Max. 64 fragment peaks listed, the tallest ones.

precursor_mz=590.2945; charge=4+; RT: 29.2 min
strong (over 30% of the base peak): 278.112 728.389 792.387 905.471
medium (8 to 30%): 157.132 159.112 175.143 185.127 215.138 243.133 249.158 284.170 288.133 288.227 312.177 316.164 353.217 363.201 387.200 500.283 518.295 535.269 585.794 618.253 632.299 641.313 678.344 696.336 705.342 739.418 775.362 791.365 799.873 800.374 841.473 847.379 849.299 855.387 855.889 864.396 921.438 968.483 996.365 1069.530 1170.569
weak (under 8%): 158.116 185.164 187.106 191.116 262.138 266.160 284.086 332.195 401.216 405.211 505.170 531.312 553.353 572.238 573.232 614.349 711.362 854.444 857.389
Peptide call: IAFSVIEGDQQTTNDADRIHK [0.99]
Modifications: none
Formula: C100H160N30O36
Calculated monoisotopic mass: 2357.1612 Da
Precursor error: -5.2 ppm
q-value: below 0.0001
Source protein: Hydrogenase accessory protein HypB (Fjoh_3904, A5FD02)
Residues: 126-146
Species: Flavobacterium johnsoniae
Measured neutral mass: 2357.149 Da
Order not fixed by the main ion series: I1-A2, S4-V5, G8-Q11, A16-D17, R18-I19, H20-K21
Peak assignments: a2+ at 157.132, b2+ at 185.127, y2-H2O+ at 266.160, y2+ at 284.170, b3+ at 332.195, b4-H2O+ at 401.216, int. AFSV at 405.211, b5-H2O+ at 500.283, b5+ at 518.295, y9++ at 535.269, y4+ at 553.353, y10++ at 585.794, y11-NH3++ at 641.313, y12-NH3++ at 705.342, y6+ at 739.418, y14-NH3++ at 791.365, y14++ at 799.873, y14++ M+1 at 800.374, y7+ at 854.444, y15-H2O++ at 855.387, y15-NH3++ at 855.889, y15++ at 864.396, y8+ at 968.483, y9+ at 1069.530, y10+ at 1170.569

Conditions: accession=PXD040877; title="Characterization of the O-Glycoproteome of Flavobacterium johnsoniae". The sample analysed here came from Flavobacterium johnsoniae UW101. Sample conditions: strain: UW101; material: soluble fraction; extract: SDS-PAGE gel bands, trypsin digest. Digestion was done with trypsin. Spectrometer: Orbitrap Fusion Lumos.